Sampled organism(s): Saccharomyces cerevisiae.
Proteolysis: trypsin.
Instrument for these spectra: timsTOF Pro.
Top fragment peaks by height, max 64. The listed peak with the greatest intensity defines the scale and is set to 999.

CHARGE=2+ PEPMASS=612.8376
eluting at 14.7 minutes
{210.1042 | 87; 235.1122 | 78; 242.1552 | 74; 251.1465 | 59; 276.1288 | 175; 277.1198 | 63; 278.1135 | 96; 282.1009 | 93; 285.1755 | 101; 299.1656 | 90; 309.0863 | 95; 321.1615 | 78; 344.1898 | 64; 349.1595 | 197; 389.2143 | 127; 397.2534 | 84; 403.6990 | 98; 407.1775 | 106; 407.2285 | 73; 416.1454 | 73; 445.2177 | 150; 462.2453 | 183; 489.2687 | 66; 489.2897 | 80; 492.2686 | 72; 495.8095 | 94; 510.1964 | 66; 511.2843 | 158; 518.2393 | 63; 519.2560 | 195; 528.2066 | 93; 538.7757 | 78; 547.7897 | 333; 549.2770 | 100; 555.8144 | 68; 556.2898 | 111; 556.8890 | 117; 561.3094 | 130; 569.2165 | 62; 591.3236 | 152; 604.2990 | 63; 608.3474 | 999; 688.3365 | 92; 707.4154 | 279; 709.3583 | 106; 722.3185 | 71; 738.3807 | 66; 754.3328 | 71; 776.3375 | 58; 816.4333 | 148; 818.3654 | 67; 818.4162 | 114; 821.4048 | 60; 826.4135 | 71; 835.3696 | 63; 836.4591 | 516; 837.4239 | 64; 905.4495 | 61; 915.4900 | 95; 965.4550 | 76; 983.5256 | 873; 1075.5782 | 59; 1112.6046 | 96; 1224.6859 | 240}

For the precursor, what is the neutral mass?
1223.661 Da, i.e. (m/z − 1.00728) × 2.

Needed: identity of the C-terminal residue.
Lysine, i.e. K.

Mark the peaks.
608.3474 y5, 983.5256 y8, 836.4591 y7, 707.4154 y6, 349.1595 int. PNH, 462.2453 int. PNHI, 591.3236 y5-17, 389.2143 b3, 556.2898 y9^2+, 397.2534 y3, 492.2686 y8^2+, 251.1465 int. HI

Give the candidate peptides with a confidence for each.
  IQFEVPNHIK (99%)

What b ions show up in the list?
b3.